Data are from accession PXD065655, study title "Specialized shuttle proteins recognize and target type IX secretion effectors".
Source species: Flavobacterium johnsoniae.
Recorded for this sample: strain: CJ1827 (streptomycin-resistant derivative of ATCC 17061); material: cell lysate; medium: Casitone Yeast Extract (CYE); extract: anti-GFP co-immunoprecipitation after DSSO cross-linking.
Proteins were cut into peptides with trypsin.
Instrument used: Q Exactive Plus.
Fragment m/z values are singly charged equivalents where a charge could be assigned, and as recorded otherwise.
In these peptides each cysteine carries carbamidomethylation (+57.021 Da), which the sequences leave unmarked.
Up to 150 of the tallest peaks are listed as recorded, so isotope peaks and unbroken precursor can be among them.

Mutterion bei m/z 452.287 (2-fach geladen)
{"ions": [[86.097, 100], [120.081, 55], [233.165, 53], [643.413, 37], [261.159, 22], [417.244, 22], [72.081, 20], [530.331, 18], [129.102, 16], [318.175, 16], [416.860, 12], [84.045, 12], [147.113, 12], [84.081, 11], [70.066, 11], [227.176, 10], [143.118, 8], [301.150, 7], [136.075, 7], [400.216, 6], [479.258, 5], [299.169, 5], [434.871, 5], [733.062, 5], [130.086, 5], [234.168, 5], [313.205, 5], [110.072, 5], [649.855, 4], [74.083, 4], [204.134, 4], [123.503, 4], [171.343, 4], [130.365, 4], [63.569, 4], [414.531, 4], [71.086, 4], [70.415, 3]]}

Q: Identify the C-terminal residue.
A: The residue is lysine (K).

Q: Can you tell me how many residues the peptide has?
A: Residues: 8.

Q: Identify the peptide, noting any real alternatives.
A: LFLIVNGK
Certainty: 0.99

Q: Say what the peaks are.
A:
- 86.097: immonium L/I
- 120.081: immonium F
- 233.165: a2
- 643.413: y6
- 261.159: b2
- 417.244: y4
- 72.081: immonium V
- 530.331: y5
- 129.102: y1-H2O
- 318.175: y3
- 147.113: y1
- 84.081: immonium K-NH3
- 227.176: int. LI
- 301.150: y3-NH3
- 400.216: y4-NH3
- 130.086: y1-NH3
- 234.168: a2 M+1
- 204.134: y2

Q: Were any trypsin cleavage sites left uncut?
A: There are none.